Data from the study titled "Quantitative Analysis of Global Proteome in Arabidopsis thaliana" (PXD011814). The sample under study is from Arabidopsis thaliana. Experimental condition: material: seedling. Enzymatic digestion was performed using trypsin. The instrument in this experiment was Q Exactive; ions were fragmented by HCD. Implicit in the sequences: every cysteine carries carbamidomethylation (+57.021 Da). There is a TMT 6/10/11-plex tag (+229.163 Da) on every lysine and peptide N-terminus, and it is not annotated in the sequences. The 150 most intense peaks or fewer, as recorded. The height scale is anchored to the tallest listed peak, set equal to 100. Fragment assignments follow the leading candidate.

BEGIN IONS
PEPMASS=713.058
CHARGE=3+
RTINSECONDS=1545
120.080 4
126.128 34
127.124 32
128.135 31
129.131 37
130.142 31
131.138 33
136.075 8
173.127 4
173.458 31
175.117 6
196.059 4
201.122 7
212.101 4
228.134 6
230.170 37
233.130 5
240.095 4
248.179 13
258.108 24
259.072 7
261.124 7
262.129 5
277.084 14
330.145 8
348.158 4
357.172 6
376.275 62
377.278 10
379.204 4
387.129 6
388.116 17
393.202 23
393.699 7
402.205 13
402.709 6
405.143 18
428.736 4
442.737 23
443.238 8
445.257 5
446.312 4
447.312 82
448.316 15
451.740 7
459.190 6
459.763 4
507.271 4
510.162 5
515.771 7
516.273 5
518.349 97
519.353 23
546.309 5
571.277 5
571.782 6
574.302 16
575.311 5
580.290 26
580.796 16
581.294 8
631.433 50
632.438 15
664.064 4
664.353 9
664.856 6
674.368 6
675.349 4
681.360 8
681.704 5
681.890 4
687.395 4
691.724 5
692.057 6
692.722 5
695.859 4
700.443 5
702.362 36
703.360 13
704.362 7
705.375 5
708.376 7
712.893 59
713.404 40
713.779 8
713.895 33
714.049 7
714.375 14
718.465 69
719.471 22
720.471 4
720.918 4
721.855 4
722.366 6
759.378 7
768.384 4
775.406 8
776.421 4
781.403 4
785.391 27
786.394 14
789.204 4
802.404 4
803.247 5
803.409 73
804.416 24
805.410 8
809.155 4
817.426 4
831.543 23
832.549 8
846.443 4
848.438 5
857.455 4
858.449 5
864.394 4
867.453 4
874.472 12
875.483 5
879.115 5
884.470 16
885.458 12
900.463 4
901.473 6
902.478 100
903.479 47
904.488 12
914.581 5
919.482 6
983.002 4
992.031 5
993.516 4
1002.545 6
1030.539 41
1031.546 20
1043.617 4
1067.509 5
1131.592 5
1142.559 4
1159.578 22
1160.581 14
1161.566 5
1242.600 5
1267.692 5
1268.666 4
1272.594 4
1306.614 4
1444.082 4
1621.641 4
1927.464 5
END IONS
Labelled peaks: 376.275 = y(1) +K, 447.312 = y(2) +A, 518.349 = y(3) +A, 631.433 = y(4) +L, 718.465 = y(5) +S, 831.543 = y(6) +L, 445.257 = b(2) +TN, 574.302 = b(3) +E, 702.362 = b(4) +Q, 803.409 = b(5) +T, 902.478 = b(6) +V, 1030.539 = b(7) +Q, 1159.578 = b(8) +E, 1306.614 = b(9) +M[Oxidation], 914.581 = y(7)-CH4SO, 785.391 = b(5)-H2O, 884.470 = b(6)-H2O, 885.458 = b(6)-NH3, 1142.559 = b(8)-NH3, 546.309 = a(3), 674.368 = a(4), 1002.545 = a(7), 691.724 = parent-CH4SO³⁺, 173.127 = int(TV-CO), 201.122 = int(TV), 228.134 = int(VQ), 233.130 = int(M[Oxidation]L-CO), 258.108 = int(EQ), 259.072 = int(EM[Oxidation]-H2O), 261.124 = int(M[Oxidation]L), 277.084 = int(EM[Oxidation]), 330.145 = int(M[Oxidation]LS-H2O), 348.158 = int(M[Oxidation]LS), 405.143 = int(QEM[Oxidation]), 230.170 = cleaved tag, 126.128 = tag reporter, 127.124 = tag reporter, 128.135 = tag reporter, 129.131 = tag reporter, 130.142 = tag reporter, 131.138 = tag reporter, 377.278 = y(1) 13C, 448.316 = y(2) 13C, 519.353 = y(3) 13C, 632.438 = y(4) 13C, 692.057 = parent-CH4SO³⁺ 13C, 703.360 = b(4) 13C, 704.362 = b(4) 13C2, 719.471 = y(5) 13C, 720.471 = y(5) 13C2, 786.394 = b(5)-H2O 13C, 804.416 = b(5) 13C, 832.549 = y(6) 13C, 903.479 = b(6) 13C, 904.488 = b(6) 13C2, 1031.546 = b(7) 13C, 1160.581 = b(8) 13C
Peptide call: TNEQTVQEM[Oxidation]LSLAAK (0.99)
Modifications: oxidation on M9 | Chemical formula: C85[13C]8H159N21[15N]2O31S | Explained intensity: 65% | Bond coverage: 13 of 14 | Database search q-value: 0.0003 | Order not shown by the fragments: T1-N2